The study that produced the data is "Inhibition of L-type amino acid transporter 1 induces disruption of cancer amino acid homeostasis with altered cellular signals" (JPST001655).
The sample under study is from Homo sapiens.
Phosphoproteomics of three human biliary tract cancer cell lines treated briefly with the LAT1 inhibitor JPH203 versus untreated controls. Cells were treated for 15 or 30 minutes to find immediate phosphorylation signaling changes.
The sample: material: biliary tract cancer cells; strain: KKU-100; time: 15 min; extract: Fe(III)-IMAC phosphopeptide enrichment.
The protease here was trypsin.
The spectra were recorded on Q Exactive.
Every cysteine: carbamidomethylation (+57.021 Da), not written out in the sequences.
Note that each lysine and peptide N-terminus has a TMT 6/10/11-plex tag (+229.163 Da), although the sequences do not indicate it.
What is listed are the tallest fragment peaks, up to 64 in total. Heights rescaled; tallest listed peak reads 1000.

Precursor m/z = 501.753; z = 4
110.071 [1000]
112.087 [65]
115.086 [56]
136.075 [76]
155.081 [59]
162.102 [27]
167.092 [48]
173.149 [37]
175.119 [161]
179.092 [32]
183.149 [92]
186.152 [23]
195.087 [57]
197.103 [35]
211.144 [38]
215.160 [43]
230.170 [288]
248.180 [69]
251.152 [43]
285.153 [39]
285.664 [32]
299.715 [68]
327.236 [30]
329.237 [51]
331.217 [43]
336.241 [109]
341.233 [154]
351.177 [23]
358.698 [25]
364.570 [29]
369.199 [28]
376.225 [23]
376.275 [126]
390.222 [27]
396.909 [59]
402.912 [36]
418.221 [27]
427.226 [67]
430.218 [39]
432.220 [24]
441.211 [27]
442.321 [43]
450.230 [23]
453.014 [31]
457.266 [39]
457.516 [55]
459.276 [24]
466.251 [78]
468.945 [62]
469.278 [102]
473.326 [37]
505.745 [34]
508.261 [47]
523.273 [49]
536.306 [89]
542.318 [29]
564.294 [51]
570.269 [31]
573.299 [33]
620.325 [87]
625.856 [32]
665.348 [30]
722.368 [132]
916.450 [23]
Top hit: VLRT(ph)PGRQS(ph)PGPGHR, 99%
Monoisotopic mass: 2002.9818 Da
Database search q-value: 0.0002
Protein's organism: Homo sapiens
Measured neutral mass: 2002.983 Da
Residues the ladder does not order: P5-S9, G13-H14
Ion assignments:
m/z 110.071: imm. H
m/z 112.087: imm. R-NH3
m/z 155.081: internal PG
m/z 167.092: internal GH-CO
m/z 175.119: y_1
m/z 195.087: internal GH
m/z 230.170: intact tag
m/z 299.715: b_3²⁺
m/z 329.237: b_1
m/z 341.233: b_4-H3PO4²⁺
m/z 369.199: y_3
m/z 390.222: b_4²⁺
m/z 442.321: b_2
m/z 466.251: y_4
m/z 523.273: y_5
m/z 536.306: b_7-H2O²⁺
m/z 564.294: y_11-H3PO4²⁺
m/z 620.325: y_6